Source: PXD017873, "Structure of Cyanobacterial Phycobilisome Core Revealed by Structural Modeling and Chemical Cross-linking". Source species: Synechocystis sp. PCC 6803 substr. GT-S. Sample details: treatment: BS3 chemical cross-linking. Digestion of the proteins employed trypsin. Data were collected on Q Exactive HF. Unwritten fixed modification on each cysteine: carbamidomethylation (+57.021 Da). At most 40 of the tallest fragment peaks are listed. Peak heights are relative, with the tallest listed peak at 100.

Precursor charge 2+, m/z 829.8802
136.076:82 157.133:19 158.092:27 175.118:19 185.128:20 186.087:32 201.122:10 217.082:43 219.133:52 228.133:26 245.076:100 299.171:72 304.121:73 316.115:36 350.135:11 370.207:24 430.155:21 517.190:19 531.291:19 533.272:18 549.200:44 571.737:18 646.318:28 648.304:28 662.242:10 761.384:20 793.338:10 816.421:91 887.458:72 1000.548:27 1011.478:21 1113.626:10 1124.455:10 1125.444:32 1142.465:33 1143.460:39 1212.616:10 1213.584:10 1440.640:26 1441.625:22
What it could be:
1) DEANSYLDYAINALS	99%
Mods: none
Elemental formula: C72H107N17O28
Theoretical neutral mass: 1657.7471 Da
Precursor error: -0.8 ppm
Matched intensity: 49%
Bonds covered: 7 of 14
Taxon: Synechocystis sp.
Labelled peaks:
136.076  immonium Y
201.122  y2-18
217.082  a2
219.133  y2
245.076  b2
299.171  int(AIN)
316.115  b3
350.135  int(DYA)
370.207  int(AINA)
430.155  b4
517.190  b5
662.242  b6-18
793.338  b7
1124.455  b10-18
1125.444  b10-17
1142.465  b10
1143.460  b10 M+1
1440.640  b13